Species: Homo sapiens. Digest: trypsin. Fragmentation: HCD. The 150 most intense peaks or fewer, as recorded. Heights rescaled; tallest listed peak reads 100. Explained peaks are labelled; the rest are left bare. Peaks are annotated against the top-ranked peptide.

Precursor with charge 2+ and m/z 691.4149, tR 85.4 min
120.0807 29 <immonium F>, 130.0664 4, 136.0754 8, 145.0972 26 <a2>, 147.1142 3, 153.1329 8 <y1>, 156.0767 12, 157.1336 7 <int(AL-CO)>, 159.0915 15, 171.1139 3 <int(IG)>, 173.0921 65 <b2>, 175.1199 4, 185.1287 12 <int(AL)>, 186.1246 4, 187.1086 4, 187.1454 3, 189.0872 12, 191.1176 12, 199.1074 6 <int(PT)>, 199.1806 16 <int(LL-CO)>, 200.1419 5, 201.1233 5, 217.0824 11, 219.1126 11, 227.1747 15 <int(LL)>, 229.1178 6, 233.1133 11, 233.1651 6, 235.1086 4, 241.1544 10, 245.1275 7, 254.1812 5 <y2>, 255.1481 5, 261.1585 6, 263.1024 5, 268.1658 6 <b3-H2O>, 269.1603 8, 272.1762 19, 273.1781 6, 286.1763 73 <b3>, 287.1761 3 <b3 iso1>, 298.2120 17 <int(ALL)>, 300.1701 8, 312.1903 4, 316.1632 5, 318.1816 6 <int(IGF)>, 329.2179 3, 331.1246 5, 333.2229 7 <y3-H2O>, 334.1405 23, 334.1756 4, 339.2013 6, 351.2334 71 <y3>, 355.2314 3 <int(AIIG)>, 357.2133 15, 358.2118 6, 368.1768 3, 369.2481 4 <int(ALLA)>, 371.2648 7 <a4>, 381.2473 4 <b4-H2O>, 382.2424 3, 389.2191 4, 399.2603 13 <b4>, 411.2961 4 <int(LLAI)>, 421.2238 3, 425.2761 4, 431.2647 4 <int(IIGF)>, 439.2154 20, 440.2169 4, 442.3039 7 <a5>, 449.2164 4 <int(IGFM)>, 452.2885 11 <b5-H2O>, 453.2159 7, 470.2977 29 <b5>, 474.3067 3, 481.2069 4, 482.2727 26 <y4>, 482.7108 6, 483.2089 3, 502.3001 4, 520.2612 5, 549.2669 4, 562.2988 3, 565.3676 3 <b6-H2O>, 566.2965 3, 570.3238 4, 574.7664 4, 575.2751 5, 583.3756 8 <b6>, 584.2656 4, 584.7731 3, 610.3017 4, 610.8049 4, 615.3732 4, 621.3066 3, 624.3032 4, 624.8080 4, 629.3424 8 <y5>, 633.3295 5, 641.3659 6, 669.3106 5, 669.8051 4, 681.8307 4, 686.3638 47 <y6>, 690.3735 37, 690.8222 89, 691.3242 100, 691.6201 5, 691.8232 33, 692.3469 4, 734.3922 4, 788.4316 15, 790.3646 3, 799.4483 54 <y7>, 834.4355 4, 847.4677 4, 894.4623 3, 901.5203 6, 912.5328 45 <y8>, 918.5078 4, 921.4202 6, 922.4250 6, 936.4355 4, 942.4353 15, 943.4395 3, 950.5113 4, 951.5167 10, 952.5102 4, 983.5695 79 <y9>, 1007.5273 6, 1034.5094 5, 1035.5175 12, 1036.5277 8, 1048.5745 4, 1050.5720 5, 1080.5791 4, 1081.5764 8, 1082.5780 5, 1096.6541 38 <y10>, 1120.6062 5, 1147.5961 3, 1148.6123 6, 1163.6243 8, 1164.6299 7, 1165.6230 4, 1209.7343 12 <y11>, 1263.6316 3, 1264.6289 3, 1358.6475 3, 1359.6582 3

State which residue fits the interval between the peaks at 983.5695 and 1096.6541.
The residue matching the gap of 113.0846 is leucine or isoleucine (L/I), residue mass 113.0841.

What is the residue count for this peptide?
Length: 13 residues.

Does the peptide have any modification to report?
Yes, the peptide bears a heavy SILAC label on K13.

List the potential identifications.
TALLAIIGFMPTK(+6) - 99%